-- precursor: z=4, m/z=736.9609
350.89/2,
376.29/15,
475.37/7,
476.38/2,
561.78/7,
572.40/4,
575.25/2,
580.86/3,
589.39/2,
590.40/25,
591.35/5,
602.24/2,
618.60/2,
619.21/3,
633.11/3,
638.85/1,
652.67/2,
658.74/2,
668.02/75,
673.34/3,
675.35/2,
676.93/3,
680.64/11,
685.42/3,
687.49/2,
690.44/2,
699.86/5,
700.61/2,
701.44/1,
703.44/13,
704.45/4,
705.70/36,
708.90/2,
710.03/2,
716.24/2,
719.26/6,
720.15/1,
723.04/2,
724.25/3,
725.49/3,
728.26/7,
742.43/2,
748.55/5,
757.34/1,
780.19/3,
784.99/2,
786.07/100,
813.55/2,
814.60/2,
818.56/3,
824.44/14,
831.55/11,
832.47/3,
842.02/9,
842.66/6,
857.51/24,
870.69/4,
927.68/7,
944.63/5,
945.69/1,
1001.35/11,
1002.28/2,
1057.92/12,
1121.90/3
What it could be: {"(+229.16)-K(+229.16)LPPGPTPLPIIGNFLQIDVK(+229.16)": "almost certain, 99%"}
Elemental formula: C132[13C]12H237N28[15N]3O33
Precursor mass error: +0.4 ppm
Explained intensity: 29%
Bonds covered: 10 of 20
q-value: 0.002
Matched peaks:
  376.29 y1
  475.37 y2
  590.40 y3
  703.44 y4
  831.55 y5
  944.63 y6
  350.89 b2^2
  680.64 b9^2
  842.02 b12^2
  870.69 b13^2
  1001.35 b15^2
  1057.92 b16^2
  572.40 y3-H2O
  685.42 y4-H2O
  814.60 y5-NH3
  476.38 y2 iso1
  591.35 y3 iso1
  704.45 y4 iso1
  832.47 y5 iso1
  945.69 y6 iso1

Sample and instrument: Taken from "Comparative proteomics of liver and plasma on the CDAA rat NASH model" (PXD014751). Source organism: Rattus norvegicus. Recorded for this sample: strain: Han Wistar (RjHan:WI); time: 12 weeks on diet; diet: CDAA and CSAA animals mixed in one TMT plex. Protein digestion was performed with trypsin. Spectra were acquired by CID fragmentation; the instrument was Orbitrap Fusion Lumos. Fragments were measured at unit resolution, so match them within 0.5 m/z.